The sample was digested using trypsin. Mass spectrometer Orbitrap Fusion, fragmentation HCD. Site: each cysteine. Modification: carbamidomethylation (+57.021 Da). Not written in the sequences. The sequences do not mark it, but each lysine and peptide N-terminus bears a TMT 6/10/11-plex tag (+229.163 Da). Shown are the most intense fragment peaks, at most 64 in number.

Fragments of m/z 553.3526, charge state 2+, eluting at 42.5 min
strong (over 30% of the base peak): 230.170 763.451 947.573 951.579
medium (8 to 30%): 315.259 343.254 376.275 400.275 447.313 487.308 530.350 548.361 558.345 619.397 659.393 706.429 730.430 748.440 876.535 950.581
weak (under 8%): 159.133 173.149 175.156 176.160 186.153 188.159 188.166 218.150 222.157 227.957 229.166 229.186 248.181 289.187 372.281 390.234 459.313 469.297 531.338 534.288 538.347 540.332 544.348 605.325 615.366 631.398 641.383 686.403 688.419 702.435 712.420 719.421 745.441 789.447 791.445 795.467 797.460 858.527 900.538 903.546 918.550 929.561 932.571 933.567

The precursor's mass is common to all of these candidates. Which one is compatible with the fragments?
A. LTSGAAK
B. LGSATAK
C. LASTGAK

B, LGSATAK. Number of matched b and y ions: 7 for A, 12 for B and 6 for C.

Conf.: 99%
Explained peaks:
mz,ion
230.170,cleaved tag
315.259,a(1)+
343.254,b(1)+
372.281,a(2)+
376.275,y(1)+
400.275,b(2)+
447.313,y(2)+
459.313,a(3)+
469.297,b(3)-H2O+
487.308,b(3)+
530.350,y(3)-H2O+
531.338,y(3)-NH3+
540.332,b(4)-H2O+
544.348,prec-H2O++
548.361,y(3)+
558.345,b(4)+
619.397,y(4)+
631.398,a(5)+
641.383,b(5)-H2O+
659.393,b(5)+
688.419,y(5)-H2O+
702.435,a(6)+
706.429,y(5)+
712.420,b(6)-H2O+
730.430,b(6)+
745.441,y(6)-H2O+
763.451,y(6)+